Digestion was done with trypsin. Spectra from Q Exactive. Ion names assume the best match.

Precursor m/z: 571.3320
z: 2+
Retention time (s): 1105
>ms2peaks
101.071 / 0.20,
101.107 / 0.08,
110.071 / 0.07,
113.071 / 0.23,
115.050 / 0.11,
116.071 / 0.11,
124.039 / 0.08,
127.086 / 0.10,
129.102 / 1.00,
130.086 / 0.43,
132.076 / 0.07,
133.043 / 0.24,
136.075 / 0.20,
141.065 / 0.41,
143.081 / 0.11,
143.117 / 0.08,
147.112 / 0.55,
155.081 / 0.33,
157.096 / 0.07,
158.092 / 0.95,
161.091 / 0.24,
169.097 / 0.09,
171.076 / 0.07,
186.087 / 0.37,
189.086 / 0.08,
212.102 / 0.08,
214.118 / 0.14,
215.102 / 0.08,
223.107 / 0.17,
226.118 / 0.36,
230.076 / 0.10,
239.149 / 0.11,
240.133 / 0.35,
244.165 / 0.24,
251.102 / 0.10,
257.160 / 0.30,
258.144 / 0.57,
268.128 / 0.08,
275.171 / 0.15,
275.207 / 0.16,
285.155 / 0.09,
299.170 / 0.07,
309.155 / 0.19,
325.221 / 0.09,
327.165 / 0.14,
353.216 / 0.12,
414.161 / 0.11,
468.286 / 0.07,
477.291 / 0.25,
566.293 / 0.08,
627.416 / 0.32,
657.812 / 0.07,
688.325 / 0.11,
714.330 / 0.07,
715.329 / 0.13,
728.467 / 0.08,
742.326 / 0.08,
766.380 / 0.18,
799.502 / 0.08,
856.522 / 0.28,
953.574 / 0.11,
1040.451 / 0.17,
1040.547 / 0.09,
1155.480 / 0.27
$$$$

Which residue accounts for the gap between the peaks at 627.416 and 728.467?
The gap equals 101.051 and corresponds to threonine (T), which has a residue mass of 101.048.

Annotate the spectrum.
[(147.112, "y1 +K"), (275.207, "y2 +K"), (627.416, "y6"), (728.467, "y7 +T"), (799.502, "y8 +A"), (856.522, "y9 +G"), (953.574, "y10 +P"), (477.291, "y10++"), (189.086, "b2 +TS"), (129.102, "y1-H2O"), (130.086, "y1-NH3"), (468.286, "y10-H2O++"), (171.076, "b2-H2O"), (268.128, "b3-H2O"), (161.091, "a2"), (258.144, "a3"), (226.118, "internal-PGA"), (240.133, "internal-PAA"), (327.165, "internal-PGAT"), (353.216, "internal-PAAI"), (101.107, "immonium K")]

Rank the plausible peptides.
TSPGATPAAIKK
Probability: 0.99

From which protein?
Macrophage-capping protein (CAPG, A0A3Q2H7R9), residues 233 to 244.

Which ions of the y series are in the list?
y1, y2, y6, y7, y8, y9 and y10.